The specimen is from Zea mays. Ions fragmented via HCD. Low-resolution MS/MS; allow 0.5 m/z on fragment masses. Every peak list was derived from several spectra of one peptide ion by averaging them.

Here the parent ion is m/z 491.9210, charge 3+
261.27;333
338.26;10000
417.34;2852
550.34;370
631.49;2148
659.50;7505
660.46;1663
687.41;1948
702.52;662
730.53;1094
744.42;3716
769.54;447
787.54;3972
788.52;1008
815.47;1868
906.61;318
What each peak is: 338.26: y2; 687.41: y5; 744.42: y6; 815.47: y7; 417.34: b3; 730.53: b6; 787.54: b7; 769.54: b7-H2O; 631.49: a5; 702.52: a6; 906.61: a8; 659.50: b5 or y11(2+); 788.52: b7 M+1
Best match: RIFLEAGFSDYR (confidence 0.90)
Modified residues: none; Chemical formula: C68H100N18O19; Explained intensity: 94%; Residues whose order the peaks leave open: R1-F3, L4-E5, F8-D10, Y11-R12